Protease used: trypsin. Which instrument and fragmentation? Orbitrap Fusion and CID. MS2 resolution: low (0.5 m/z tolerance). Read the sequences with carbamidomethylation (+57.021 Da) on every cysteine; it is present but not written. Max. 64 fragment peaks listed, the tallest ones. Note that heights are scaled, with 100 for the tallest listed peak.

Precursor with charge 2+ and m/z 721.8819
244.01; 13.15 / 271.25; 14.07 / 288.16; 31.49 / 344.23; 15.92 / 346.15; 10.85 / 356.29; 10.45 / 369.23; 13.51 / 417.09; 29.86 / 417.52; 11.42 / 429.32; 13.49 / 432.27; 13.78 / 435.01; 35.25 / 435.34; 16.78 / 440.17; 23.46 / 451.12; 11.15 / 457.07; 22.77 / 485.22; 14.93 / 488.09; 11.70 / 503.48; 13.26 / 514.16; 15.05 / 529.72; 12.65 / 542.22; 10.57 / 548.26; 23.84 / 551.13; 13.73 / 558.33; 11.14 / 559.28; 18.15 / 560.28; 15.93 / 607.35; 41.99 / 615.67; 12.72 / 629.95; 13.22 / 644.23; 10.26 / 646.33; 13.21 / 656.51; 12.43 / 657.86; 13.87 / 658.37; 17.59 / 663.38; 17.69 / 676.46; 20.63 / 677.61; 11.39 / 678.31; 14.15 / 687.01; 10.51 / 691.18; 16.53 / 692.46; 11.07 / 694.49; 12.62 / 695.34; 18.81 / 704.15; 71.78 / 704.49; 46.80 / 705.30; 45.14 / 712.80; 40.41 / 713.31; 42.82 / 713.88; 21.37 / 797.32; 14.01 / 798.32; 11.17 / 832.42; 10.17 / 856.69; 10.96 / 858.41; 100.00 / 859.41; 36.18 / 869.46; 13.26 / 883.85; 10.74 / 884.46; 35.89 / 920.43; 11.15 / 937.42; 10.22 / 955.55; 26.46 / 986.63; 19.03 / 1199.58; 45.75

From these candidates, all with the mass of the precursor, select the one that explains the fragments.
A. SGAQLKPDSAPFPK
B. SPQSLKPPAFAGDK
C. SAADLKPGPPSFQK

Choice A, SGAQLKPDSAPFPK. b and y ions matched in the spectrum: 14 for A, 4 for B and 3 for C.

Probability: 99%
Interpreted peaks: y2+ at 244.01, y5+ at 559.28, y6+ at 646.33, y8+ at 858.41, y9+ at 986.63, y13++ at 678.31, b4+ at 344.23, b8+ at 797.32, b9+ at 884.46, b10+ at 955.55, b12+ at 1199.58, b5-NH3+ at 440.17, b10-H2O+ at 937.42, a5+ at 429.32, parent-H2O++ at 712.80, y8+ M+1 at 859.41